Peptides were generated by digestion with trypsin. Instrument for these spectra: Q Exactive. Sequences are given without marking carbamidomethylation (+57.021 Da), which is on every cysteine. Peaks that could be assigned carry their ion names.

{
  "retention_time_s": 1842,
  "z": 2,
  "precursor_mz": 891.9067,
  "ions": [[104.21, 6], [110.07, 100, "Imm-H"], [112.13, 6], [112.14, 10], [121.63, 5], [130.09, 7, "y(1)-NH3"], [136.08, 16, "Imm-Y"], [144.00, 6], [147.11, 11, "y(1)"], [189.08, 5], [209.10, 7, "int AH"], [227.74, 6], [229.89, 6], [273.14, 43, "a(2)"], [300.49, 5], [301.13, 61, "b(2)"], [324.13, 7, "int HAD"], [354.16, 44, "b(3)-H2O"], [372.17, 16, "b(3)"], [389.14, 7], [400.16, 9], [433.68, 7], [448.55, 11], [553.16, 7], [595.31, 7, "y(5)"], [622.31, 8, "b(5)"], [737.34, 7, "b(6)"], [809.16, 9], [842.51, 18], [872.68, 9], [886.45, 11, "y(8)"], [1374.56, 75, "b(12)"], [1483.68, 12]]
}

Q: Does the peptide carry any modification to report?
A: None.

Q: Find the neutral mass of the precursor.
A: 1781.799 Da, which is the difference m/z − 1.00728 multiplied by 2.

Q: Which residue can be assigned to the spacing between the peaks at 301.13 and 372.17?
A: The difference is 71.04, which corresponds to alanine (A), residue mass 71.04.

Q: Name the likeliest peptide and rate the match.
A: HYAHIDCPGHADYVK [0.99]

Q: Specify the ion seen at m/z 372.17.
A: The peak at m/z 372.17 belongs to b(3), i.e. the first 3 residues (HYA), charge 1+.

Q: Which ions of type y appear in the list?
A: y1, y5 and y8.

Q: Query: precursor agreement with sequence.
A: The calculated m/z comes out at 891.9045, for an error of +2.5 ppm.